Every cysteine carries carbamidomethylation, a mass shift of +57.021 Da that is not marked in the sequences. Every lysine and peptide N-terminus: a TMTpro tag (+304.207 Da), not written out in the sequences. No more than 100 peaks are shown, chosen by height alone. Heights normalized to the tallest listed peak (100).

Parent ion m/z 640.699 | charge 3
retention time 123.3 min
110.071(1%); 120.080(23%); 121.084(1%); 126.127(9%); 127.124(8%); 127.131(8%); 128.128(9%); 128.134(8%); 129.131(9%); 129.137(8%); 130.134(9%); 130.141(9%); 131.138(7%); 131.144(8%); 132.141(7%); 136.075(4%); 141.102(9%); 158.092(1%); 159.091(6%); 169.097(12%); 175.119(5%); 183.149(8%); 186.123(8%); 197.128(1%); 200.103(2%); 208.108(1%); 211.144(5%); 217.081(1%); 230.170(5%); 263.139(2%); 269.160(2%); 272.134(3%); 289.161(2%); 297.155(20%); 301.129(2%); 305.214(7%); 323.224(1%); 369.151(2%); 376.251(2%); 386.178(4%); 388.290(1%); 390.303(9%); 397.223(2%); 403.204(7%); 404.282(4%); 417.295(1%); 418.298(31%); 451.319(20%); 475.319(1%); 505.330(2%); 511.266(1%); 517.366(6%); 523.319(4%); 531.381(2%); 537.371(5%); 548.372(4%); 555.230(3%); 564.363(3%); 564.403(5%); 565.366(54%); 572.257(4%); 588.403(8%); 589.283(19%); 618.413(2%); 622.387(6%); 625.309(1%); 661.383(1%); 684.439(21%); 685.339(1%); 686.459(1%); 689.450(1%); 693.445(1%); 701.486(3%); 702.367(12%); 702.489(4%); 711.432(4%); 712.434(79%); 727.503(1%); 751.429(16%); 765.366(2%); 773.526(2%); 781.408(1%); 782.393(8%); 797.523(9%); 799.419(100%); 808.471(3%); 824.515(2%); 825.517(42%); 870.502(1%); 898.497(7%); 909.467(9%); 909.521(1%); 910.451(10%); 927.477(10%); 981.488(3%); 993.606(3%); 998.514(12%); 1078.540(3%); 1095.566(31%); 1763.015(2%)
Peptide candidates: {"LFFLPAQPLWNNR": "very high"}
Modified residues: only the fixed ones; Calculated mass: 1919.0742 Da; Protein: Double-strand-break repair protein rad21 homolog (Rad21, Q61550); Protein positions: 372-384
Peaks accounted for:
  120.08 F immonium
  121.08 F immonium M+1
  126.13 reporter
  127.12 reporter
  127.13 reporter
  128.13 reporter
  128.13 reporter
  129.13 reporter
  129.14 reporter
  130.13 reporter
  130.14 reporter
  131.14 reporter
  131.14 reporter
  132.14 reporter
  141.10 internal PA-CO
  158.09 y1-NH3
  159.09 W immonium
  169.10 internal PA
  175.12 y1
  183.15 internal LP-CO
  200.10 internal AQ
  211.14 internal LP
  272.13 y2-NH3
  289.16 y2
  297.16 internal PAQ
  301.13 internal WN
  305.21 intact tag
  386.18 y3-NH3
  390.30 a1
  397.22 internal PLW
  403.20 y3
  418.30 b1
  511.27 internal PLWN
  537.37 a2
  565.37 b2
  572.26 y4-NH3
  589.28 y4
  625.31 internal PLWNN
  684.44 a3
  685.34 y5-NH3
  702.37 y5
  712.43 b3
  782.39 y6-NH3
  797.52 a4
  799.42 y6
  825.52 b4
  910.45 y7-NH3
  927.48 y7
  981.49 y8-NH3
  993.61 b6
  998.51 y8
  1078.54 y9-NH3
  1095.57 y9
Likely co-fragmented peptide: AFVEFLTDEIK (3+, m/z 640.70): y1 451.32, b2 523.32, y2 564.40, b3 622.39, y3 693.45, b4 751.43, y4 808.47, b5 898.50, y5 909.52

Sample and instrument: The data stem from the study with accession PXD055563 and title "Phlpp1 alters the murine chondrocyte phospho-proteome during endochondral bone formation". Species sampled: Mus musculus. Experimental condition: material: chondrocytes; extract: total protein (unenriched); fraction: 09. Proteins were digested with trypsin. Instrument used: Orbitrap Fusion Lumos.